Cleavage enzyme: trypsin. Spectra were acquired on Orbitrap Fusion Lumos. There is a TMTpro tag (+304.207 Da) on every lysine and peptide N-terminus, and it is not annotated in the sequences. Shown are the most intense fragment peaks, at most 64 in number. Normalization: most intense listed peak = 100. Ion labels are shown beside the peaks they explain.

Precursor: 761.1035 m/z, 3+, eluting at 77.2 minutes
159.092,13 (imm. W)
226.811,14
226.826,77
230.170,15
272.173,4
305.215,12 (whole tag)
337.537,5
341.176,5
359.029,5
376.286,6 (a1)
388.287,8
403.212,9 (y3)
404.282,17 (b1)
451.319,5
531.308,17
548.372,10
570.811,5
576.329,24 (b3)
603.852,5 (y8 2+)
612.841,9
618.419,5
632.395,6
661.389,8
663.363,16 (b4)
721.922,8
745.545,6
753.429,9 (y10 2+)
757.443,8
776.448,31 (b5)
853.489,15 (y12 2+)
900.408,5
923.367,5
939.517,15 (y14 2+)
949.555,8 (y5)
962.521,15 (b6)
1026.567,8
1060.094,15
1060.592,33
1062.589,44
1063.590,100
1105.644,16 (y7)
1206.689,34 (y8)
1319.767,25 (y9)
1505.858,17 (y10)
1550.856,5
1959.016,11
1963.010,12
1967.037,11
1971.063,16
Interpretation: VGDSLWLTGVNKPMR [firm, 99%]
Molecular formula: C90[13C]14H171N23[15N]4O27S
Theoretical neutral mass: 2280.2910 Da
Precursor error: -1.0 ppm
Intensity explained: 37%
Bond coverage: 9 of 14
Order not shown by the fragments: G2-D3, G9-V10, N11-K12, P13-R15